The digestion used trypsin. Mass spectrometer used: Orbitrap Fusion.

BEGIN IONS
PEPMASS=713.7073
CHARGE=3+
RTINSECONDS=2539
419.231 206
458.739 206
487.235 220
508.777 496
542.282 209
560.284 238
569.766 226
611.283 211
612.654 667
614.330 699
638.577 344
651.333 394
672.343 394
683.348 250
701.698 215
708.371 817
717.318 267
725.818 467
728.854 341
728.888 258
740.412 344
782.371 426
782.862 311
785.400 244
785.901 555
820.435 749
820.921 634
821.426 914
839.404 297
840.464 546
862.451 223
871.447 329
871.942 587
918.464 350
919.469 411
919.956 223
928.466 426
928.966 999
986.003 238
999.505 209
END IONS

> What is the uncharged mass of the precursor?
The m/z less the proton mass (1.00728), all multiplied by 3, is 2138.100 Da.

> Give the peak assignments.
508.777 → y(8)++
542.282 → y(4)-H2O
560.284 → y(4)
614.330 → y(10)++
728.854 → y(12)++
785.400 → y(13)++
820.435 → y(6)
820.921 → y(14)++
821.426 → y(14)++ 13C
862.451 → y(15)-H2O++
871.447 → y(15)++
871.942 → y(15)++ 13C
919.469 → y(16)-H2O++
919.956 → y(16)-NH3++
928.466 → y(16)++

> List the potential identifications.
GLLNTAINDPNPVLFFEHK
ID confidence: near certain
Lower-ranked matches: -

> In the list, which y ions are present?
y4, y6, y8, y10, y12, y13, y14, y15 and y16.

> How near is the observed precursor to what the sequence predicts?
The deviation from the calculated m/z of 713.7126 is -7.5 ppm.

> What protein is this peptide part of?
Dehydrogenase (EJB19_05470, A0AA94F211, Flavobacterium columnare), residues 491 to 509; number of other genes with the same peptide: 3.